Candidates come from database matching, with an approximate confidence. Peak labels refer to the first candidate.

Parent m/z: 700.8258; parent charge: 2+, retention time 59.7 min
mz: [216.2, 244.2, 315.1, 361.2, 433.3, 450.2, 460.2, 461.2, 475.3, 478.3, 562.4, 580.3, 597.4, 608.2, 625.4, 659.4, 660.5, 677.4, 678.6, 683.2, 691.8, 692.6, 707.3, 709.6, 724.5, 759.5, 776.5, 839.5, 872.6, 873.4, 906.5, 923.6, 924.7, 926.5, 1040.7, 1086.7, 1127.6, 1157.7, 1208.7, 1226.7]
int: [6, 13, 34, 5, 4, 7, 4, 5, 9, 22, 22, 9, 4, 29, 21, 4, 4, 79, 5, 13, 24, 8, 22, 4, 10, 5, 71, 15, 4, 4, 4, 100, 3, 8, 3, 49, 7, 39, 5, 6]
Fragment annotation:
361.2,y3 +SVR
475.3,y4 +N
562.4,y5 +S
677.4,y6 +D
776.5,y7 +V
923.6,y8 +F
1086.7,y9 +Y
1157.7,y10 +A
244.2,b2 +[Carbamidomethyl]-GE
315.1,b3 +A
478.3,b4 +Y
625.4,b5 +F
724.5,b6 +V
839.5,b7 +D
926.5,b8 +S
1040.7,b9 +N
1127.6,b10 +S
1226.7,b11 +V
659.4,y6-H2O
759.5,y7-NH3
906.5,y8-NH3
460.2,b4-H2O
461.2,b4-NH3
1208.7,b11-H2O
216.2,a2
450.2,a4
597.4,a5
691.8,precursor-H2O^2+
678.6,y6 M+1
924.7,y8 M+1
Leading candidate: [Carbamidomethyl]-GEAYFVDSNSVR
Estimated confidence: tentative, 60%
Other possibilities: GE[Carbamidomethyl]AYFVDSNSVR - doubtful, 10%
Too few site-determining ions to place the modification firmly.

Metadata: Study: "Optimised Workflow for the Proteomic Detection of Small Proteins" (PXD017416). The sample was prepared from Bacillus subtilis subsp. subtilis str. 168. The sample: strain: 168 trp+; material: cells; extract: trypsin digest; method: LTQ Orbitrap Elite, CID. Protease used: trypsin. Precursors were fragmented using CID. The fragment scans are low resolution (about ±0.5 m/z).